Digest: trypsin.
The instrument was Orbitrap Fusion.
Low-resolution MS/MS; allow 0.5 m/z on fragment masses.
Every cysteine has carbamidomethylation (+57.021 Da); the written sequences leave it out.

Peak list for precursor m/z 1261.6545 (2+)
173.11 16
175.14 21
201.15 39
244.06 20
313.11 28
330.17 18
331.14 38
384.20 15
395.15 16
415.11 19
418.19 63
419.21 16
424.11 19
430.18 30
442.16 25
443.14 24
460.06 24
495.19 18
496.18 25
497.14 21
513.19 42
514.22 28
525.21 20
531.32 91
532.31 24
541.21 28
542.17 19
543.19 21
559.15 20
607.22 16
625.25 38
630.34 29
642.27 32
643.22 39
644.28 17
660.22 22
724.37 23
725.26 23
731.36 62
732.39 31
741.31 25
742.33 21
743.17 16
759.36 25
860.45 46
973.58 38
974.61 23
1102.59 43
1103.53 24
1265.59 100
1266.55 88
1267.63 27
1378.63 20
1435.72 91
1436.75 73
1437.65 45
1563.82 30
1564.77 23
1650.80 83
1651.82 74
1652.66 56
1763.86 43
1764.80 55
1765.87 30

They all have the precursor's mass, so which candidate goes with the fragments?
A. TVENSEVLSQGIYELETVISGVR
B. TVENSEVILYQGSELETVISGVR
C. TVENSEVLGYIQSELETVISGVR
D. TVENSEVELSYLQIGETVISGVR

A = TVENSEVLSQGIYELETVISGVR.

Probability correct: 0.99
Fragment ions: y11 at 1265.59, y13 at 1435.72, y5 at 531.32, y11 isotope at 1266.55, y15 at 1650.80, y15 isotope at 1651.82, y13 isotope at 1436.75, y4 at 418.19, y7 at 731.36, y16 isotope at 1764.80, y8 at 860.45, y16 at 1763.86, y10 at 1102.59, b5-H2O at 513.19, b6-NH3 at 643.22, b2 at 201.15, y9 at 973.58, y3 at 331.14, b6-H2O at 642.27, y7 isotope at 732.39, y14 at 1563.82, y6 at 630.34, y3-H2O at 313.11, b7-H2O at 741.31, b7 at 759.36, y5 isotope at 532.31, y10 isotope at 1103.53, y14 isotope at 1564.77, y9 isotope at 974.61, b6 at 660.22, y1 at 175.14, y12 at 1378.63, b3 at 330.17, b6-NH3 isotope at 644.28, a2 at 173.11, y4 isotope at 419.21